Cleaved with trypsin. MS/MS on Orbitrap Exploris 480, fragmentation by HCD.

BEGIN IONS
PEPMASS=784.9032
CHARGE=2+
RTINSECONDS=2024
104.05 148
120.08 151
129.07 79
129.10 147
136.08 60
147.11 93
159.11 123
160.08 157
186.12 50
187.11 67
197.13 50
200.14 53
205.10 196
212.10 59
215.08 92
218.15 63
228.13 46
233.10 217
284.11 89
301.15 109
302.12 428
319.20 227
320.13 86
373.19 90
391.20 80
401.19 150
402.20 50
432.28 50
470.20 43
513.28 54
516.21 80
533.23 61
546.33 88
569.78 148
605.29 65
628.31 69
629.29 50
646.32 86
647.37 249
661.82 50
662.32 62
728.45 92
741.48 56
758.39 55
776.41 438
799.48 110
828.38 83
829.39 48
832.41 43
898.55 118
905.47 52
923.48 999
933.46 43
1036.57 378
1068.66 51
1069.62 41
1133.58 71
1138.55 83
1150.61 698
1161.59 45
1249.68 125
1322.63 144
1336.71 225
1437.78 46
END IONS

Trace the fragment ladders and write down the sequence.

Neutral precursor mass: 1567.792 Da, from m/z 784.9032 at charge 2+.

y-ion ladder, read starting at the C-terminus, from H2O plus a proton (19.018):
y1 147.11: +128.09 = K
y2 218.15: +71.04 = A
y3 319.20: +101.05 = T
y4 432.28: +113.08 = L/I
y5 546.33: +114.05 = N
y6 647.37: +101.04 = T
y7 776.41: +129.04 = E
y8 923.48: +147.07 = F
y9 1036.57: +113.09 = L/I
y10 1150.61: +114.04 = N
y11 1249.68: +99.07 = V
y12 1336.71: +87.03 = S
Beyond the last y ion, up to the whole peptide (MH+): 232.09 = possibly M + T (order not shown)

b ladder, starting at 1.007 for a proton, read from the N-terminus:
b2 233.10: +232.09 = possibly M + T (order not shown)
b3 320.13: +87.03 = S
b5 533.23: +213.10 = possibly N + V (order not shown)
b6 646.32: +113.09 = L/I

Combined: [gap 232.09]SVNLFETNLTAK. These steps give only the mass of each gap. Leu and Ile weigh the same, so both are written L.

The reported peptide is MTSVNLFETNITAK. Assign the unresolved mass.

232.09: MT, 232.088 by calculation
The whole peptide comes to 1567.792 Da, against 1567.792 measured.

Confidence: 99%
What each peak is:
| m/z | ion |
|---|---|
| 147.11 | y1 +K |
| 218.15 | y2 +A |
| 319.20 | y3 +T |
| 432.28 | y4 +I |
| 546.33 | y5 +N |
| 647.37 | y6 +T |
| 776.41 | y7 +E |
| 923.48 | y8 +F |
| 1036.57 | y9 +L |
| 1150.61 | y10 +N |
| 1249.68 | y11 +V |
| 1336.71 | y12 +S |
| 233.10 | b2 +MT |
| 320.13 | b3 +S |
| 533.23 | b5 +VN |
| 646.32 | b6 +L |
| 129.10 | y1-H2O |
| 200.14 | y2-H2O |
| 905.47 | y8-H2O |
| 1133.58 | y10-NH3 |
| 215.08 | b2-H2O |
| 302.12 | b3-H2O |
| 401.19 | b4-H2O |
| 516.21 | b5-NH3 |
| 629.29 | b6-NH3 |
| 205.10 | a2 |
| 159.11 | internal SV-CO |
| 187.11 | internal SV |
| 228.13 | internal NL |
| 301.15 | internal SVN |
| 402.20 | internal TSVN |
| 104.05 | M immonium |
| 120.08 | F immonium |